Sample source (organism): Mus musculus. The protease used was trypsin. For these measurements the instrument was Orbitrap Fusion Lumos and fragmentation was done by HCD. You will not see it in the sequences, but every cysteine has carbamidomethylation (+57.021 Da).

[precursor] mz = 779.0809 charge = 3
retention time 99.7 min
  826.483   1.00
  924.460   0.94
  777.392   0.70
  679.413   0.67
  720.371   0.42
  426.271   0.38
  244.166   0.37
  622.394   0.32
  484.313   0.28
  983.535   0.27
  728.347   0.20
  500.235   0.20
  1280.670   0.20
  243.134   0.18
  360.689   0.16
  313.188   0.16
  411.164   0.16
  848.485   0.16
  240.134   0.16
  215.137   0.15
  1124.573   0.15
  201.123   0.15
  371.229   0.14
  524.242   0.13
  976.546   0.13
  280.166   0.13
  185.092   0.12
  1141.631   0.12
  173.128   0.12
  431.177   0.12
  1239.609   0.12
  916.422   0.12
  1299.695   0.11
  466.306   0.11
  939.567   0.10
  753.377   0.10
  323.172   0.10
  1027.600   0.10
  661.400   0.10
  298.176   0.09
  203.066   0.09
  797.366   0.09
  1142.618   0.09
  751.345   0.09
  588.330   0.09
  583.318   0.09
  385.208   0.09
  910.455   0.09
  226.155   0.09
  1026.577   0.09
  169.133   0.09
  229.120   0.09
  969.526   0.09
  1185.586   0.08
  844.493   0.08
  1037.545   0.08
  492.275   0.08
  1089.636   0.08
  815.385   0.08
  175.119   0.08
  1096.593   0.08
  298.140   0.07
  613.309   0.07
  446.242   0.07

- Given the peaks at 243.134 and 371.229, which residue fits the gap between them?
  Difference 128.095, in line with lysine (K) (residue mass 128.095).

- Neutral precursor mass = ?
  In daltons, 2334.221, from (m/z − 1.00728) × 3.

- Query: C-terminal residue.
  Lysine, i.e. K.

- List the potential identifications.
  * IEKLPSISDLDSIFGPVLS[+79.9663]PK - very strong, 99%

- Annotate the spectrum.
  173.13 -> int. SI-CO, 185.09 -> int. PS, 201.12 -> int. SI, 203.07 -> int. SD, 215.14 -> a(2), 226.16 -> y(2)-H2O, 229.12 -> int. DL, 243.13 -> b(2), 244.17 -> y(2), 280.17 -> int. LPS-H2O, 298.18 -> int. LPS, 313.19 -> y(3)-H3PO4, 360.69 -> y(6)++, 371.23 -> b(3), 385.21 -> int. PSIS, 411.16 -> y(3), 426.27 -> y(4)-H3PO4, 431.18 -> int. SDLD, 466.31 -> b(4)-H2O, 484.31 -> b(4), 492.28 -> b(9)++, 500.24 -> int. PSISD, 622.39 -> y(6)-H3PO4, 679.41 -> y(7)-H3PO4, 720.37 -> y(6), 777.39 -> y(7), 826.48 -> y(8)-H3PO4, 924.46 -> y(8), 939.57 -> y(9)-H3PO4, 983.54 -> b(9), 1037.55 -> y(9), 1124.57 -> y(10), 1141.63 -> y(11)-H3PO4, 1239.61 -> y(11), 1280.67 -> b(12)-H2O
Probably co-isolated: VAMQDATAQMAMLQFISSGLPK, charge 3, m/z 780.06; its peaks: 848.49 -> y(8), 916.42 -> b(9), 976.55 -> y(9), 1089.64 -> y(10)